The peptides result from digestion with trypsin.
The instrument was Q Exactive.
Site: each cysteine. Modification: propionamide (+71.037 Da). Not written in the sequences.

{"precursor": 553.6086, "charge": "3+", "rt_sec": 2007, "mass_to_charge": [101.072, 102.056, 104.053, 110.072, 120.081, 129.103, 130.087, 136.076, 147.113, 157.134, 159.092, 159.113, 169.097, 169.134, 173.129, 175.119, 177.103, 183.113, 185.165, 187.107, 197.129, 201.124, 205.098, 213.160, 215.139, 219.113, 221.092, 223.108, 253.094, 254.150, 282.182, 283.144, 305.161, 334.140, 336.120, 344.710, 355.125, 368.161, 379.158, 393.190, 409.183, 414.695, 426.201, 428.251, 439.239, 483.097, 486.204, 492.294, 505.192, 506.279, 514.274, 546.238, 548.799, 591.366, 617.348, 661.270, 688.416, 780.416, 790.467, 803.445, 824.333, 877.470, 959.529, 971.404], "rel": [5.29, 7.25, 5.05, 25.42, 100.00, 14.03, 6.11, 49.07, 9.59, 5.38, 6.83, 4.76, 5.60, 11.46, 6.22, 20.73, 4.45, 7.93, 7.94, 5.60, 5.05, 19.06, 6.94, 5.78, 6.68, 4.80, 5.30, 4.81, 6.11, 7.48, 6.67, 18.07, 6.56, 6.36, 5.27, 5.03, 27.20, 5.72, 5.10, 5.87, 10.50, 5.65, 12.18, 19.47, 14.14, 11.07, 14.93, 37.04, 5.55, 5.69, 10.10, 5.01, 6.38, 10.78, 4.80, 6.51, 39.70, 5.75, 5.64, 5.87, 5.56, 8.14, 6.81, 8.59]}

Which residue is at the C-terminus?
Arginine (R).

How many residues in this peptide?
Residues: 14.

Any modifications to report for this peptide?
No, nothing to report.

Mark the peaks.
175.119,y1
492.294,y4
591.366,y5
688.416,y6
344.710,y6(2+)
803.445,y7
959.529,y9
548.799,y10(2+)
379.158,b6(2+)
971.404,b8
486.204,b8(2+)
305.161,y2-17
283.144,a2
169.134,internal PV-28
197.129,internal PV
253.094,internal DH
254.150,internal PVG
409.183,internal HGVD
110.072,imm H
120.081,imm F
136.076,imm Y

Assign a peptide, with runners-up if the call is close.
FYDHHGVDPVGIFR
ID confidence: very strong
Also possible: none

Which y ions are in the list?
y1, y4, y5, y6, y7, y9 and y10.

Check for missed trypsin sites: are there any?
None were missed.

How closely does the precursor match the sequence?
Compared with the calculated m/z (553.6073), the error amounts to +2.3 ppm.

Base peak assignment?
At m/z 120.081 the ion is imm F, which denotes the immonium ion of phenylalanine.